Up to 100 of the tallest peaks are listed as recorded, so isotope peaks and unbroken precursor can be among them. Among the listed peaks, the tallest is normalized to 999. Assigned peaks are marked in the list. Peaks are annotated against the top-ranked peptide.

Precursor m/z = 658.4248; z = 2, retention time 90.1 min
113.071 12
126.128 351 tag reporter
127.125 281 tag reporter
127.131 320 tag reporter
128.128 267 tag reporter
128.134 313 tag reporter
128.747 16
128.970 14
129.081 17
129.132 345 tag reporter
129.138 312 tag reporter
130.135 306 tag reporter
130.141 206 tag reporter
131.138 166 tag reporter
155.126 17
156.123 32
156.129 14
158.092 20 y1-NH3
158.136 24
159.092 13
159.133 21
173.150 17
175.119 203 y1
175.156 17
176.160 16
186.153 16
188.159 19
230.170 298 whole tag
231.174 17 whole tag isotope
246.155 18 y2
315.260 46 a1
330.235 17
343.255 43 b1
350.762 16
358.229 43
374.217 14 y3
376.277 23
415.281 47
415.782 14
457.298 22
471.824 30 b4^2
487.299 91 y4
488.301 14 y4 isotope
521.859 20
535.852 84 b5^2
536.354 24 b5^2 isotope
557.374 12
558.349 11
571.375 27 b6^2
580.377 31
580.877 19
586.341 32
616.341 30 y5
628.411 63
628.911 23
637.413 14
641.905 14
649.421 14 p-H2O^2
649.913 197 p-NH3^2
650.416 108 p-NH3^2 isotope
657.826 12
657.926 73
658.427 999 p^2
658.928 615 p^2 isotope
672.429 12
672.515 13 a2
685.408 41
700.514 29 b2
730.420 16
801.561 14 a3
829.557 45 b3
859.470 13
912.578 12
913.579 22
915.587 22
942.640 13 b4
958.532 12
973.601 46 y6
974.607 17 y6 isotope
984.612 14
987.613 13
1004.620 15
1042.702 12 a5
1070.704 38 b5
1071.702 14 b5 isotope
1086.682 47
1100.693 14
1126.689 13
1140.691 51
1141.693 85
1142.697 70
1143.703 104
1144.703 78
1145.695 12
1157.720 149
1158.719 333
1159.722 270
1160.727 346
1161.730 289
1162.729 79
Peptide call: (+229.16)-IK(+229.16)ELQAR - possible, 50%; or (+229.16)-LK(+229.16)ELQAR - possible, 50%
Mass alone cannot separate the I and L versions.
Measured neutral mass: 1314.835 Da

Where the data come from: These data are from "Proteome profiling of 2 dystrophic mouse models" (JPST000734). The analysed material came from Mus musculus. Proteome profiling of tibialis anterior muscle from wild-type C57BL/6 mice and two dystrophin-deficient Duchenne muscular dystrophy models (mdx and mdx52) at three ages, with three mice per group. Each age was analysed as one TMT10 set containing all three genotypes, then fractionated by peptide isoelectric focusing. The sample: strain: C57BL/6 background; material: tibialis anterior muscle; health: mixed: healthy and Duchenne muscular dystrophy models; time: 16 weeks of age; multiplexed genotypes: wild type, mdx, mdx52 (3 mice each). Peptides were produced with trypsin as the protease. Fragment spectra were generated by HCD and measured on Q Exactive.